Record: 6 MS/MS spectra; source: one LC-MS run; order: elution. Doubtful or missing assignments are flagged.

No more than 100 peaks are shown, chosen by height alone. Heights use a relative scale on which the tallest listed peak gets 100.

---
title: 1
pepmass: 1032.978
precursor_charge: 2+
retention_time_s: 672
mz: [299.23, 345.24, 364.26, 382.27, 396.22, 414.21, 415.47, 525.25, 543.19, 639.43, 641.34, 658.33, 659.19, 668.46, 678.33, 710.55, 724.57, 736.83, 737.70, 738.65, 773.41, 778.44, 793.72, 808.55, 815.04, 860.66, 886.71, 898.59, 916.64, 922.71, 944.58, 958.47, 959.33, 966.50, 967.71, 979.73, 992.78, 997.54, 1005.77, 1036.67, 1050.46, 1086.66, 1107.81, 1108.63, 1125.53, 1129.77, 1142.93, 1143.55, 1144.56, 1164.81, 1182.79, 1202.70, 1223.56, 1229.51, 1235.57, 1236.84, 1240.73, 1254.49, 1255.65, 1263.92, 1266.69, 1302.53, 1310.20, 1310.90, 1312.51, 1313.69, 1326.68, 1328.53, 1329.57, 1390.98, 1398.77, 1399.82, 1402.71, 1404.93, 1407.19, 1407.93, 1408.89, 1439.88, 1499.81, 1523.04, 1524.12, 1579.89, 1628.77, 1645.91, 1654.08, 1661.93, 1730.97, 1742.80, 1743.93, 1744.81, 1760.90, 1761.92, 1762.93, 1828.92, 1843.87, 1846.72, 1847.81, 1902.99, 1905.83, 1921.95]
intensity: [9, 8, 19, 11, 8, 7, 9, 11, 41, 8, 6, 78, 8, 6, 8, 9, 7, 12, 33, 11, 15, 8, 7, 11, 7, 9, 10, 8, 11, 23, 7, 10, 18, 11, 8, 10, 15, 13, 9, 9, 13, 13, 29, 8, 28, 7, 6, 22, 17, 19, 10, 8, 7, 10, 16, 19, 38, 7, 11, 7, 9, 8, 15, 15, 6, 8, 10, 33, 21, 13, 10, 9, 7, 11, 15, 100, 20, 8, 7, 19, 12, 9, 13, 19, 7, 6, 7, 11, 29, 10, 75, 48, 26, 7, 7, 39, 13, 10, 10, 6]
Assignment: [+304.2054]-K[+304.2054]GQGGAGAGDDEEED, carrying a sodium ion in place of a proton (+21.982 Da) at an undetermined site
Match confidence: fairly high
Explained peaks:
396.22	y_3-H2O+
414.21	y_3+
525.25	y_4-H2O+
543.19	y_4+
641.34	y_5-NH3+
658.33	y_5+
659.19	y_5+ isotope
737.70	b_1+
738.65	b_1+ isotope
773.41	y_6+
922.71	b_3+
958.47	y_9+
979.73	b_4+
1036.67	b_5+
1107.81	b_6+
1108.63	b_6+ isotope
1125.53	y_12-H2O+
1143.55	y_12+
1144.56	y_12+ isotope
1164.81	b_7+
1254.49	y_13-NH3+
1328.53	y_14+
1329.57	y_14+ isotope
1407.93	b_10+
1408.89	b_10+ isotope
1523.04	b_11+
1524.12	b_11+ isotope

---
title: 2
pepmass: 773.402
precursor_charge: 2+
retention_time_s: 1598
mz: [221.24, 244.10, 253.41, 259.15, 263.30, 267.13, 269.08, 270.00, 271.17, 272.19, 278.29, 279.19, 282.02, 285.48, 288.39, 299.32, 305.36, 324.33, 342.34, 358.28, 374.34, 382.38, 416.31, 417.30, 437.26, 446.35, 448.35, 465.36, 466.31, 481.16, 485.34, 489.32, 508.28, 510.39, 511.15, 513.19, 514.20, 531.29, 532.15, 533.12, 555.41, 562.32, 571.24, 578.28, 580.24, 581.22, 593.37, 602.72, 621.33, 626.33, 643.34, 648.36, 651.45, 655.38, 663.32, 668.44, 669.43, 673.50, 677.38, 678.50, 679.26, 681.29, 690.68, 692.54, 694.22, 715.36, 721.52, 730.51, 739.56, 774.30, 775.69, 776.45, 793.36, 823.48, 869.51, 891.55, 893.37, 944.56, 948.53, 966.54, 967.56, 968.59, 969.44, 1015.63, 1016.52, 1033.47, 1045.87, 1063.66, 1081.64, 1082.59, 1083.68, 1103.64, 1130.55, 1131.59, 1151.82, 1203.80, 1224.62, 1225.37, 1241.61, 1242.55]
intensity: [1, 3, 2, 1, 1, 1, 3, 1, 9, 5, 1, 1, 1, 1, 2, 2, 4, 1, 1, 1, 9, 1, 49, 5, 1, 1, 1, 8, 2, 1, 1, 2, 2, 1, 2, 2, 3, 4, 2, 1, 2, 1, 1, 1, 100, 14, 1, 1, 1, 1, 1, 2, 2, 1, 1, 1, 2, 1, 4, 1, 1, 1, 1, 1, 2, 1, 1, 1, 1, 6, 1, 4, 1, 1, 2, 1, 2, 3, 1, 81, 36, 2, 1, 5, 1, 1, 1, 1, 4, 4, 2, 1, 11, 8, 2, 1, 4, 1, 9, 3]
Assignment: [+304.2054]-C[+57.0215]DPVPAAN[+0.9840]GAIR
Match confidence: high
Calculated monoisotopic mass: 1544.7924 Da; Explained intensity: 75%
Explained peaks:
271.17	y_2-NH3+
416.31	y_4+
417.30	y_4+ isotope
465.36	b_1+
466.31	b_1+ isotope
531.29	y_5+
532.15	y_5+ isotope
580.24	b_2+
581.22	b_2+ isotope
677.38	b_3+
678.50	b_3+ isotope
776.45	b_4+
869.51	y_9+
944.56	b_6+
966.54	y_10+
967.56	y_10+ isotope
1015.63	b_7+
1016.52	b_7+ isotope
1081.64	y_11+
1130.55	b_8+
1131.59	b_8+ isotope
1241.61	b_10-NH3+
1242.55	b_10-NH3+ isotope

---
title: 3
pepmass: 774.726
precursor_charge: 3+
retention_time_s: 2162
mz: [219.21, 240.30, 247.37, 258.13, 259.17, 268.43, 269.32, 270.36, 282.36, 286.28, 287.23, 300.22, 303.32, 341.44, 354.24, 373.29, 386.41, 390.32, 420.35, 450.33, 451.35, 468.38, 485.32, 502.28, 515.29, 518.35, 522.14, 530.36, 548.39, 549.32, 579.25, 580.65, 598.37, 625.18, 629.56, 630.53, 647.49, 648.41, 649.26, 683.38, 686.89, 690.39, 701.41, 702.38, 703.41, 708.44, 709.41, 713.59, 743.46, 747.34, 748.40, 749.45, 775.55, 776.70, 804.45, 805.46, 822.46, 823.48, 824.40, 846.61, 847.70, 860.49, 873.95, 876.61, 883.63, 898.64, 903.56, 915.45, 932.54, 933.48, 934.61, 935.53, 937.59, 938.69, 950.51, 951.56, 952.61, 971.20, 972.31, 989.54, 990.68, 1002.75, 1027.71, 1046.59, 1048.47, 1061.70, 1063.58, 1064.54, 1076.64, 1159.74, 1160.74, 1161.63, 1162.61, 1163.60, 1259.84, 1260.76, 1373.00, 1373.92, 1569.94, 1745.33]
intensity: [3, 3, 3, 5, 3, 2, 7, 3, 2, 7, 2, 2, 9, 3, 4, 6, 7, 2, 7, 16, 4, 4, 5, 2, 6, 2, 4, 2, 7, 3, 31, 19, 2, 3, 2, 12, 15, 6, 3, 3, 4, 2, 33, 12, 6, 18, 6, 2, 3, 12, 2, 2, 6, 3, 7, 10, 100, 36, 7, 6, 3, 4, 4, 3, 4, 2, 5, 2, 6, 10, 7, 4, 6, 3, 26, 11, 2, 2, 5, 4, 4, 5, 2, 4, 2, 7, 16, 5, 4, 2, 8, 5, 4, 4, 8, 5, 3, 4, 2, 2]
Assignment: [+304.2054]-N[+0.9840]GAVQAGSAVVLQGGEEM[+15.9949]QR
Match confidence: high
Calculated monoisotopic mass: 2321.1588 Da; Explained intensity: 70%
Explained peaks:
286.28	y_2-NH3+
303.32	y_2+
420.35	b_1+
450.33	y_3+
451.35	y_3+ isotope
530.36	b_3-H2O+
548.39	b_3+
549.32	b_3+ isotope
579.25	y_4+
580.65	b_10++
629.56	b_4-H2O+
630.53	b_11++ or b_4-NH3+
647.49	b_4+
648.41	b_4+ isotope
690.39	y_5-H2O+
701.41	y_13-H2O++
708.44	y_5+
709.41	y_5+ isotope
747.34	y_6-H2O+
804.45	y_7-H2O+
805.46	y_7-NH3+
822.46	y_7+
823.48	y_7+ isotope
846.61	b_6+
847.70	b_6+ isotope
903.56	b_7+
932.54	y_8-H2O+
933.48	y_8-NH3+
934.61	y_8-NH3+ isotope
950.51	y_8+
951.56	y_8+ isotope
990.68	b_8+
1046.59	y_9-NH3+
1061.70	b_9+
1063.58	y_9+
1064.54	y_9+ isotope
1160.74	b_10+
1161.63	b_10+ isotope
1259.84	b_11+
1260.76	b_11+ isotope
1373.00	b_12+

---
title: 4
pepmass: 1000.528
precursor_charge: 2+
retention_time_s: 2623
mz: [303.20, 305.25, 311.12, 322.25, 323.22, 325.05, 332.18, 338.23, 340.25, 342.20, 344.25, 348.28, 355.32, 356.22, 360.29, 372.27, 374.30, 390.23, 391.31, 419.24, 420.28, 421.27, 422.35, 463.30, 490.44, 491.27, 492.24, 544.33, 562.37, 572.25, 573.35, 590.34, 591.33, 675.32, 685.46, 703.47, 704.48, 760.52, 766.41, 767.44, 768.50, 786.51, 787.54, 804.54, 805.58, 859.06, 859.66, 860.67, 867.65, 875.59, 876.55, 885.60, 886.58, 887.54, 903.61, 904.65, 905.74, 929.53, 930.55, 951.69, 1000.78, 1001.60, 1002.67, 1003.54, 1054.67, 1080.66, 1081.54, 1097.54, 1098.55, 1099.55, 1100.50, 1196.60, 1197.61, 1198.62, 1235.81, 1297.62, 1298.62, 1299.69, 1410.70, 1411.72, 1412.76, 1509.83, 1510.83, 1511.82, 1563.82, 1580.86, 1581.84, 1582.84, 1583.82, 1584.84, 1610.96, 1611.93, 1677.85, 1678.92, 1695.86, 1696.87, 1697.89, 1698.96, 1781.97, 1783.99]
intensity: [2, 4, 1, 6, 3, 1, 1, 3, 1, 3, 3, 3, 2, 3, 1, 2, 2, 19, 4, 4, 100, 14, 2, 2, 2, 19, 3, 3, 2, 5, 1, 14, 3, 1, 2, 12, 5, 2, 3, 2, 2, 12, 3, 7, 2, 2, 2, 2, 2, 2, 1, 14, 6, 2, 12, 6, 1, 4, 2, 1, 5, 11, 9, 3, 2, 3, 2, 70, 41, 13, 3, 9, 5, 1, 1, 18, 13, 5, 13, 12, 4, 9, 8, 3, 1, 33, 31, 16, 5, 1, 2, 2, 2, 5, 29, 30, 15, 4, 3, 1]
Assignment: [+304.2054]-N[+0.9840]AVITVPAYFNDSQR
Match confidence: fairly high
Calculated monoisotopic mass: 1999.0318 Da; Explained intensity: 67%
Explained peaks:
303.20	y_2+
372.27	y_3-H2O+
390.23	y_3+
391.31	y_3+ isotope
420.28	b_1+
421.27	b_1+ isotope
463.30	a_2+
491.27	b_2+
492.24	b_2+ isotope
562.37	a_3+
572.25	b_3-H2O+
590.34	b_3+
591.33	b_3+ isotope
685.46	b_4-H2O+
703.47	b_4+
704.48	b_4+ isotope
766.41	y_6+
767.44	y_6+ isotope
786.51	b_5-H2O+
804.54	b_5+
805.58	b_5+ isotope
885.60	b_6-H2O+
903.61	b_6+
904.65	b_6+ isotope
929.53	y_7+
930.55	y_7+ isotope
1097.54	y_9+
1098.55	y_9+ isotope
1196.60	y_10+
1197.61	y_10+ isotope
1297.62	y_11+
1298.62	y_11+ isotope
1410.70	y_12+
1411.72	y_12+ isotope
1509.83	y_13+
1510.83	y_13+ isotope
1580.86	y_14+
1581.84	y_14+ isotope

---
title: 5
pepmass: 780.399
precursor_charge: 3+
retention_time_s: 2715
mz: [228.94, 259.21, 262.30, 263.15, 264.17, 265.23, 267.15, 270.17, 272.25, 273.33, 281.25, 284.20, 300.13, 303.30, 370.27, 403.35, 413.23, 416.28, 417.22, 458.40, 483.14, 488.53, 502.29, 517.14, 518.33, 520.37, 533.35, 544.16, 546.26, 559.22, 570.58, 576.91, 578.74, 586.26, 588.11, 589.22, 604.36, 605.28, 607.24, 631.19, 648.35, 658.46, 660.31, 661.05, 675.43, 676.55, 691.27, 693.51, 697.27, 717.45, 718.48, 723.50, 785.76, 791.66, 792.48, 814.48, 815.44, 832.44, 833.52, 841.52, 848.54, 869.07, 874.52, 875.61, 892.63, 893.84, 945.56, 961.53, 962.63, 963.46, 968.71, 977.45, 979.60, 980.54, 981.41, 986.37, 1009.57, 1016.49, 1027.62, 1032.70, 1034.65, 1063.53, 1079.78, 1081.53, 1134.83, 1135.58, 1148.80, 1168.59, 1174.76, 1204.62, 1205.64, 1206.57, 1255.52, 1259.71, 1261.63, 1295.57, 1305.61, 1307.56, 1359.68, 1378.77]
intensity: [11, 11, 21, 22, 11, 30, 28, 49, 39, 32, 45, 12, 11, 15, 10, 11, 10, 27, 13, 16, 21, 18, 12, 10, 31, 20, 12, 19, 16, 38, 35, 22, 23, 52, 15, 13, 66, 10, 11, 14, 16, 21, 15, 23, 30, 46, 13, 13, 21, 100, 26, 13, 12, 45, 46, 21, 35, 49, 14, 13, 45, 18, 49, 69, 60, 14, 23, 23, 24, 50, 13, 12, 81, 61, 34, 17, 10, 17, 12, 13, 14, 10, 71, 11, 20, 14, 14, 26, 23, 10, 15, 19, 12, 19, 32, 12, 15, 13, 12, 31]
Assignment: [+304.2054]-GTGGVDTAAT[-18.0106]GSVFDISNLDR
Match confidence: medium
Other possibilities: [+304.2054]-GTGGVDTAATGS[-18.0106]VFDISNLDR (very low)
Explained peaks for the first candidate:
403.35	y_3+
502.29	b_3-H2O+
517.14	y_4+
520.37	b_3+
559.22	b_10++
588.11	b_11++
604.36	y_5+
605.28	y_5+ isotope
658.46	b_5-H2O+
676.55	b_5+
717.45	y_6+
718.48	y_6+ isotope
791.66	b_6+
814.48	y_7-H2O+
832.44	y_7+
833.52	y_7+ isotope
874.52	b_7-H2O+
892.63	b_7+
945.56	b_8-H2O+
961.53	y_8-H2O+
963.46	b_8+
979.60	y_8+
980.54	y_8+ isotope
1016.49	b_9-H2O+ or b_19-H2O++
1034.65	b_9+
1174.76	b_11+
1261.63	b_12+
1305.61	y_12+

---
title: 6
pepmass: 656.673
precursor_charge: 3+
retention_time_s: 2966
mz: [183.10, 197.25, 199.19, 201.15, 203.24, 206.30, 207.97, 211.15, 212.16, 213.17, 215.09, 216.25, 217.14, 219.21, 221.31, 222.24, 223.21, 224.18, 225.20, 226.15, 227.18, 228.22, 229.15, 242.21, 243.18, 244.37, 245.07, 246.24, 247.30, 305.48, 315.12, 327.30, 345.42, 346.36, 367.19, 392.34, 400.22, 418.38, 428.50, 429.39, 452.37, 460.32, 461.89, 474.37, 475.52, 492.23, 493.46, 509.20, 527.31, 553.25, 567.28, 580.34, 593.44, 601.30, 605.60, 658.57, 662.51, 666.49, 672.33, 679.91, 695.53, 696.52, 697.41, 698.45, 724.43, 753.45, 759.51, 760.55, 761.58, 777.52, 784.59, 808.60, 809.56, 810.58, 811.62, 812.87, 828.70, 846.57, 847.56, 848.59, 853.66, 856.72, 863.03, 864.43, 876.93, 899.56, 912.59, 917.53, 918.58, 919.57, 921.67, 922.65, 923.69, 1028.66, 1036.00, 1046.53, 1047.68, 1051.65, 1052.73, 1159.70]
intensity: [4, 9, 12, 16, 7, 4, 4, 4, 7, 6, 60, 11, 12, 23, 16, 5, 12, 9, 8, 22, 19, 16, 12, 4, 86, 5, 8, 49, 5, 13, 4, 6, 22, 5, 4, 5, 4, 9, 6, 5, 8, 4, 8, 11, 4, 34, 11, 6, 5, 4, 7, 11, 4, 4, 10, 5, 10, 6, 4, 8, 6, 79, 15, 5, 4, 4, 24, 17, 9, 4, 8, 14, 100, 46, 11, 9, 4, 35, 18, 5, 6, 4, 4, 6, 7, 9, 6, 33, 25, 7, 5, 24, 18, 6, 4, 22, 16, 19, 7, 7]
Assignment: no reliable match

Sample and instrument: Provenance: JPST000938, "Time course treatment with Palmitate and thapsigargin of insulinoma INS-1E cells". In terms of species, the sample is from Rattus rattus. Sample details: material: INS-1E insulinoma cells; strain: INS-1E. Proteins were proteolysed with trypsin. Instrument = LTQ Orbitrap Velos; fragmentation = CID. Fragment masses are of low resolution, good to about 0.5 m/z.